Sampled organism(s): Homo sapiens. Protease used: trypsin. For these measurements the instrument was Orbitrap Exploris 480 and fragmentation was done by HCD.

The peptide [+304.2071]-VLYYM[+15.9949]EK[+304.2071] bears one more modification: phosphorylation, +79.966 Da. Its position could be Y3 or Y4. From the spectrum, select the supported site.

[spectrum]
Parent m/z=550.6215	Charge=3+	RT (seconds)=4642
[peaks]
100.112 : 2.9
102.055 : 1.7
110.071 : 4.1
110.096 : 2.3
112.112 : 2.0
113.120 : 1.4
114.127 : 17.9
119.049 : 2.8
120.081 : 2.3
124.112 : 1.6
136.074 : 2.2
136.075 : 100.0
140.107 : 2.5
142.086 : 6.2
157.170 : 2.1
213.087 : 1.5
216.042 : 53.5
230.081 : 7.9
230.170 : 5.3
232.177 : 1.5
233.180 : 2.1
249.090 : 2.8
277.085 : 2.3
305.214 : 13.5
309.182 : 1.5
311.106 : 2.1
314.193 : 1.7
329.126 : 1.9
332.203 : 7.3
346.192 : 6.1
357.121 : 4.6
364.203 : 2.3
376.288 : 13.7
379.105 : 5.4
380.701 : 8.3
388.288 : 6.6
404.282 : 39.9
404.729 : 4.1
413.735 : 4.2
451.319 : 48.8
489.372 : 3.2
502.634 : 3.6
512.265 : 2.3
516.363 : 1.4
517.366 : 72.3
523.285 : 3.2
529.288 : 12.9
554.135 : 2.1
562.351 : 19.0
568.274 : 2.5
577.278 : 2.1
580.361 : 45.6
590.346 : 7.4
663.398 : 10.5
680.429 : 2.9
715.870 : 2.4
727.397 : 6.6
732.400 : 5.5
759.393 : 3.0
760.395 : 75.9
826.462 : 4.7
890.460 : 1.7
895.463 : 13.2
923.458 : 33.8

There is a fit between b3 at 760.395 and y4 at 890.460 and Y3, and none between b3 at 760.395 and y4 at 890.460 and Y4. The position is Y3, as in [+304.2071]-VLY[+79.9663]YM[+15.9949]EK[+304.2071].

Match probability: 0.99
Marked peaks: 102.055 = imm. E; 136.075 = imm. Y; 216.042 = imm. Y(ph); 249.090 = internal-M[+15.9949]E-CO; 277.085 = internal-M[+15.9949]E; 305.214 = intact tag; 311.106 = internal-YM[+15.9949]; 329.126 = internal-LY[+79.9663]-CO; 332.203 = y3-CH4SO²⁺; 357.121 = internal-LY[+79.9663]; 364.203 = y3²⁺; 376.288 = a1; 404.282 = b1; 451.319 = y1; 489.372 = a2; 517.366 = b2; 529.288 = p-CH4SO³⁺; 554.135 = internal-Y[+79.9663]YM[+15.9949]; 562.351 = y2-H2O; 580.361 = y2; 663.398 = y3-CH4SO; 727.397 = y3; 732.400 = a3; 760.395 = b3; 826.462 = y4-CH4SO; 890.460 = y4; 895.463 = a4; 923.458 = b4